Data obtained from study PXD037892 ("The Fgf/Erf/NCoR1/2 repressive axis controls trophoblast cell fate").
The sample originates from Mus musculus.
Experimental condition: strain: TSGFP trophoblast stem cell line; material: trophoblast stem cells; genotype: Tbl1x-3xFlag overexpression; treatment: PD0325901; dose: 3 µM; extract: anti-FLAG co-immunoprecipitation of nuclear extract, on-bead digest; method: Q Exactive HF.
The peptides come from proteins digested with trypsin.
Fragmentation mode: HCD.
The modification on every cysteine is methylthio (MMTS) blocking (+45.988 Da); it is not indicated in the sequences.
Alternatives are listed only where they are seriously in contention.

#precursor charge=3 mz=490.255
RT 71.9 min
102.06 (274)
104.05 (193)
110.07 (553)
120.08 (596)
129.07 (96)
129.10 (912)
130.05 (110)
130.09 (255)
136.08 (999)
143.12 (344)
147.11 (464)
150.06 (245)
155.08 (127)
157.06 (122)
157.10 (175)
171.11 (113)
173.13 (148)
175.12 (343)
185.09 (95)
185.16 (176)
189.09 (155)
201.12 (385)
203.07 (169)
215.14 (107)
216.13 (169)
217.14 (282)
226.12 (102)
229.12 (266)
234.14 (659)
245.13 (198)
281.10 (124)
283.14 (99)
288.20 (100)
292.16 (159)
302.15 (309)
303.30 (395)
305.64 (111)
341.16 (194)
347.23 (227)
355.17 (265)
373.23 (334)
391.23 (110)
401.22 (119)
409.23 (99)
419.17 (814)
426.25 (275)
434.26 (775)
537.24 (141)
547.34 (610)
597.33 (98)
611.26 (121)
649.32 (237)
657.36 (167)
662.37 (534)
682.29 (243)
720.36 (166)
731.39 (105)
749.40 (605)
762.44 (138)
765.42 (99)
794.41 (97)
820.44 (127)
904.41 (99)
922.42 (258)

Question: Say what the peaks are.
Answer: 147.11: y1 +K; 234.14: y2 +S; 347.23: y3 +I; 434.26: y4 +S; 547.34: y5 +L; 662.37: y6 +D; 749.40: y7 +S; 820.44: y8 +A; 292.16: b2 +YK; 391.23: b3 +V; 649.32: b5 +EE; 720.36: b6 +A; 922.42: b8 +SD; 129.10: y1-18; 130.09: y1-17; 216.13: y2-18; 731.39: y7-18; 373.23: b3-18; 904.41: b8-18; 173.13: internal-LS-28; 201.12: internal-LS; 203.07: internal-SD; 229.12: internal-VE; 102.06: Imm-E; 136.08: Imm-Y

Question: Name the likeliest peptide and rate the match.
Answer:
1. YKVEEASDLSISK (prob. 0.99)